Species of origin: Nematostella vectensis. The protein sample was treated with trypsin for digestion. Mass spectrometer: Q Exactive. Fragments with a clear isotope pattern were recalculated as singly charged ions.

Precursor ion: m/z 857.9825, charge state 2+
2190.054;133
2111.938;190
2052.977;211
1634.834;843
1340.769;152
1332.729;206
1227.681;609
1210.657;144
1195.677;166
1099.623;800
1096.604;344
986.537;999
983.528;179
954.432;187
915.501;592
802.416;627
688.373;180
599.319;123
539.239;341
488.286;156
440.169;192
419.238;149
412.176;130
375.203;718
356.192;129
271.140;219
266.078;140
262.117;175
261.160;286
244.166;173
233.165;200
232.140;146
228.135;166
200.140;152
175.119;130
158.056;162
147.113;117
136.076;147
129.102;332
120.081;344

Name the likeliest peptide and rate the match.
IFNLQLAINTNQLGR
Estimated confidence: 99%
Not ruled out: none found

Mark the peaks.
immonium F = 120.08; y1 = 175.12; internal NL-CO = 200.14; internal NL = 228.14; y2 = 232.14; a2 = 233.17; b2 = 261.16; internal FN = 262.12; internal NLQ = 356.19; b3 = 375.20; b4 = 488.29; b5-NH3 = 599.32; y6 = 688.37; y7 = 802.42; y8 = 915.50; y9 = 986.54; y10 = 1099.62; y11-NH3 = 1210.66; y11 = 1227.68; y12 = 1340.77

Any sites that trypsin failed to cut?
The peptide contains none.

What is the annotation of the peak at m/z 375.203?
Ion b3 is the peak at m/z 375.203: the first 3 residues (IFN), charge 1+.

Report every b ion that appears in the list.
b2, b3 and b4.